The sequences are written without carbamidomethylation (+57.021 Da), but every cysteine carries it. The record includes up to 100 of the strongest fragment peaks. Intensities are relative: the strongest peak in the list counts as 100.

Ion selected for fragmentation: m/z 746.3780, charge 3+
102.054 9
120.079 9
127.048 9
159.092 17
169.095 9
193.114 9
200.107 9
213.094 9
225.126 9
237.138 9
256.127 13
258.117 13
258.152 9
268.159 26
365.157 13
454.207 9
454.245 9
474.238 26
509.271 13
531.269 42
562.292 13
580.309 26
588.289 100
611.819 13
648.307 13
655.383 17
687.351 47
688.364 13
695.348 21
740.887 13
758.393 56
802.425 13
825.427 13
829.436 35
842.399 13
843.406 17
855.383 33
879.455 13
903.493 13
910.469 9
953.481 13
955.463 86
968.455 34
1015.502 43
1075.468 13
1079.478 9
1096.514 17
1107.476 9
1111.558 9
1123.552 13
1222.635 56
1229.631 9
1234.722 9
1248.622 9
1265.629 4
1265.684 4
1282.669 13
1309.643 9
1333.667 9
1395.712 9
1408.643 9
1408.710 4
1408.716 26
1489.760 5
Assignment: SHTQQM(ox)LLPAVWAAVGGGGGGAR
Estimated confidence: 99%
Mass error: -2.2 ppm
Share of listed intensity explained: 53%
Backbone bonds with an ion: 12 of 22
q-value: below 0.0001
Observed mass: 2236.112 Da
Order not shown by the fragments: S1-Q4, Q5-M6, P9-A10, G18-R23
Peaks accounted for: imm. W = 159.092; b6++ = 365.157; b4 = 454.207; int(PAVW) = 454.245; y6 = 474.238; y7 = 531.269; b10++ = 562.292; y8 = 588.289; b11++ = 611.819; y9 = 687.351; y10 = 758.393; b15++ = 825.427; y11 = 829.436; b7 = 842.399; b8 = 955.463; y12 = 1015.502; b10 = 1123.552; b11 = 1222.635; y15-NH3 = 1265.629; y15 = 1282.669; b12 = 1408.710

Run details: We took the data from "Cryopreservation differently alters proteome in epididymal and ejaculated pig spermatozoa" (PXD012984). The material is from Sus scrofa domesticus. Conditions of this sample: material: spermatozoa. The proteins underwent trypsin digestion. Instrument used: TripleTOF 5600.